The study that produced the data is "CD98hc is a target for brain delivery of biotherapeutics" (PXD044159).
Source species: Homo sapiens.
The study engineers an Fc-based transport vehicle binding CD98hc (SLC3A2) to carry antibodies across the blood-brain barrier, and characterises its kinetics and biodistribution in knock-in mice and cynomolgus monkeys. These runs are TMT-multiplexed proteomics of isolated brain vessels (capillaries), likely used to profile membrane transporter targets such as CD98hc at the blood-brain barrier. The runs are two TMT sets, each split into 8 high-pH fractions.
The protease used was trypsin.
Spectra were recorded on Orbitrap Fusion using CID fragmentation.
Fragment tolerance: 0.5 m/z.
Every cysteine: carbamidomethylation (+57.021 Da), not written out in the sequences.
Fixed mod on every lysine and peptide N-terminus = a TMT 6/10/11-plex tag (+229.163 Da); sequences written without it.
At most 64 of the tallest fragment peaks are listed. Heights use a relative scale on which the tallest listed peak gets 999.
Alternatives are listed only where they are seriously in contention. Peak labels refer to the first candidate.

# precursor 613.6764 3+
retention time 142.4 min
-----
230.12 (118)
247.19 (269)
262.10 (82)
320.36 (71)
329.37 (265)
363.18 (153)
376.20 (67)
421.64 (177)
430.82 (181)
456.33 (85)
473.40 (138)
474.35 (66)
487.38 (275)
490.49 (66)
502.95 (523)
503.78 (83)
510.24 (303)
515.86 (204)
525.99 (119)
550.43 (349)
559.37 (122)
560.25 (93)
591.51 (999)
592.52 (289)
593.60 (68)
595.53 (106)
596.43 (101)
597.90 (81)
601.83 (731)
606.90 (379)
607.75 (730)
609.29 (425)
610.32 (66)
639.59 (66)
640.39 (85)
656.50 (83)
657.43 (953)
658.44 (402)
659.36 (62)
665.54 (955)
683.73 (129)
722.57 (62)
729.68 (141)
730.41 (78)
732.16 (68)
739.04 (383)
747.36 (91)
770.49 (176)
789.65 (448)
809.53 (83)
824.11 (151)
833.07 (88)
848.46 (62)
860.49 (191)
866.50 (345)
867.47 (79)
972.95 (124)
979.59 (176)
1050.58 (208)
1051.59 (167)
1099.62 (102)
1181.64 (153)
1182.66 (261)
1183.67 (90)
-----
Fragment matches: 262.10: y(2) | 363.18: y(3) | 510.24: y(4) | 609.29: y(5) | 722.57: y(6) | 809.53: y(7) | 866.50: y(8) | 979.59: y(9) | 490.49: y(9)++ | 747.36: b(6) | 860.49: b(7) | 487.38: b(8)++ | 515.86: b(9)++ | 559.37: b(10)++ | 665.54: b(12)++ | 739.04: b(13)++ | 789.65: b(14)++ | 833.07: b(15)++ | 848.46: y(8)-H2O | 1099.62: b(10)-H2O | 550.43: b(10)-H2O++ | 606.90: b(11)-H2O++ | 656.50: b(12)-H2O++ | 824.11: b(15)-H2O++ | 607.75: precursor-H2O+++ | 610.32: y(5) M+1 | 867.47: y(8) M+1
ID: SATGNSILGSLVFTSR
Estimated confidence: near certain, 99%
Competing matches: n/a
PTMs: only the fixed ones
Chemical formula: C77[13C]4H136N21[15N]O26
Monoisotopic mass: 1838.0101 Da
Precursor mass error: -1.5 ppm
Protein match: GTPase IMAP family member 8 (GIMAP8, Q8ND71)
Organism: Homo sapiens
Precursor neutral mass: 1838.007 Da
Residues whose order the peaks leave open: S1-S6